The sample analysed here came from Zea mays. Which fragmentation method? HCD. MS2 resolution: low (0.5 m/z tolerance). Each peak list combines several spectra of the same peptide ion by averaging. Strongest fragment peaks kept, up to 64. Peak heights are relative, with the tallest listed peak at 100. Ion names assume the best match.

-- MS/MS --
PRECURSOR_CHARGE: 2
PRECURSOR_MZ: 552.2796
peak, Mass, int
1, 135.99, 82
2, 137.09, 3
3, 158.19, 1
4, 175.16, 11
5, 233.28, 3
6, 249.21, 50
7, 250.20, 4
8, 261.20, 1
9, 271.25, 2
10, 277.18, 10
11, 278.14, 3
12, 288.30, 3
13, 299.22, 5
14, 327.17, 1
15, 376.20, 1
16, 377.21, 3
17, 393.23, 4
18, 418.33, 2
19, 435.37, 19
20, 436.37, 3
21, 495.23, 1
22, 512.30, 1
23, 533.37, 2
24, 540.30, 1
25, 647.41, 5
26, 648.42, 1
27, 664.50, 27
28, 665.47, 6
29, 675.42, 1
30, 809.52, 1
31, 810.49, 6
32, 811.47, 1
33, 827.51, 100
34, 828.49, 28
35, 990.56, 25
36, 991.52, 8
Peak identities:
175.16 y1 +R
288.30 y2 +L
435.37 y3 +F
664.50 y5 +ND
827.51 y6 +Y
990.56 y7 +Y
277.18 b2 +LY
271.25 y2-NH3
647.41 y5-NH3
809.52 y6-H2O
810.49 y6-NH3
249.21 a2
135.99 immonium Y
436.37 y3 M+1
648.42 y5-NH3 M+1
665.47 y5 M+1
811.47 y6-NH3 M+1
828.49 y6 M+1
991.52 y7 M+1
Leading candidate: LYYNDFLR (0.99)
Mods: none; Cleavages seen: 6 of 7